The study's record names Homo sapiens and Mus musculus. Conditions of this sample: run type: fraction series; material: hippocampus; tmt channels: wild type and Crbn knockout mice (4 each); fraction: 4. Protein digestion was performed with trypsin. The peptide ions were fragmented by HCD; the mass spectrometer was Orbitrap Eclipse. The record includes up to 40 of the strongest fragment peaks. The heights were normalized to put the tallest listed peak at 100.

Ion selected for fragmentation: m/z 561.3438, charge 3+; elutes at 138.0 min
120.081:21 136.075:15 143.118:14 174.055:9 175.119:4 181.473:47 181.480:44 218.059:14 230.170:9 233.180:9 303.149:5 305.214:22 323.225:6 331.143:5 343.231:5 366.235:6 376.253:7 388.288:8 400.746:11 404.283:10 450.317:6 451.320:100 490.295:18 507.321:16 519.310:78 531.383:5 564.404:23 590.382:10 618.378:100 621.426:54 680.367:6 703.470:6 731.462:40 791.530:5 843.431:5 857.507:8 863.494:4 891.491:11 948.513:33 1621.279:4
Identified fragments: internal-C[+57.0215]G 218.059, whole tag 305.214, internal-LC[+57.0215]G 331.143, b1 404.283, y1 451.320, b2 519.310, y2 564.404, a3 590.382, b3 618.378, y3 621.426, a4 703.470, b4 731.462, y5 791.530, a5 863.494, b5 891.491, b6 948.513
Suggested sequence: [+304.2071]-VDVLC[+57.0215]GIGIK[+304.2071], almost certain, 99%
Calculated mass: 1681.0094 Da; Mass error: +0.1 ppm; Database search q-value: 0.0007; Source protein: HECT-type E3 ubiquitin transferase (Herc1, E9PZP8); Protein positions: 4231-4240; Taxon: Mus musculus; Measured neutral mass: 1681.010 Da; Residues whose order the peaks leave open: none